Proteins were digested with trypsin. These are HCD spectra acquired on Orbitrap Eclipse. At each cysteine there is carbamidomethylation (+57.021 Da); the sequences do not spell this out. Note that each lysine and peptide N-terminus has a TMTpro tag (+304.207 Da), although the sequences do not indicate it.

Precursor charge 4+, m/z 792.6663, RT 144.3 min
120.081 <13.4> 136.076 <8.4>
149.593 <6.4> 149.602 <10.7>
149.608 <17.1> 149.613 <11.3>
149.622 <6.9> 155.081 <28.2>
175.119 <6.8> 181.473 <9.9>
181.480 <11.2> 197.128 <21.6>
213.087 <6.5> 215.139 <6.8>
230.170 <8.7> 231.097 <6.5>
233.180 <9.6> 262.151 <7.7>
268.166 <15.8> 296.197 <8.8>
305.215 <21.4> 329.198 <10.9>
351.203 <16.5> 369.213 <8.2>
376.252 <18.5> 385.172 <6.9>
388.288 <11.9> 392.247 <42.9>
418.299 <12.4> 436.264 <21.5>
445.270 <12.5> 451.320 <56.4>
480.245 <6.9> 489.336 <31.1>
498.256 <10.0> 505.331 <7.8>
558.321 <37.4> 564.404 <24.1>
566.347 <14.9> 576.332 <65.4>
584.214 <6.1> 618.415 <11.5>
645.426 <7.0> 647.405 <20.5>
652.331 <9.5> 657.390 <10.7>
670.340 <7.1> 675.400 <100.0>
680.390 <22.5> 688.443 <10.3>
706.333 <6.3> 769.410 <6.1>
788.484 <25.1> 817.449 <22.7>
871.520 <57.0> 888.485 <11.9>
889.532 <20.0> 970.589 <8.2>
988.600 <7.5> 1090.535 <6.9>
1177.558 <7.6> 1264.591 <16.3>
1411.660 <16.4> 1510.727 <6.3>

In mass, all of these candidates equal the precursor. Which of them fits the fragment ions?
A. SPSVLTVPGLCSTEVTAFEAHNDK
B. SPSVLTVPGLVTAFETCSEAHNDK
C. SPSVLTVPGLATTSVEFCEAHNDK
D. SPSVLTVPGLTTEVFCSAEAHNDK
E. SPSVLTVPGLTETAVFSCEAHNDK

Result: E, SPSVLTVPGLTETAVFSCEAHNDK. b and y ions that find a matching peak: 12 for A, 13 for B, 13 for C, 12 for D and 17 for E.

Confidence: 0.99
Labelled peaks: y_1 451.320; y_2 566.347; y_3 680.390; y_4 817.449; y_5 888.485; y_7 1177.558; y_8 1264.591; y_9 1411.660; y_9(2+) 706.333; y_10 1510.727; y_17(2+) 1090.535; b_1 392.247; b_3 576.332; b_4 675.400; b_5 788.484; b_6 889.532; b_7 988.600; b_3-H2O 558.321; b_4-H2O 657.390; b_6-H2O 871.520; b_7-H2O 970.589; a_4 647.405; PG internal 155.081; VP internal 197.128; TE-H2O internal 213.087; LT internal 215.139; TE internal 231.097; PGL internal 268.166; PGLT internal 369.213; PGLTE internal 498.256; Imm-F 120.081; tag ion 305.215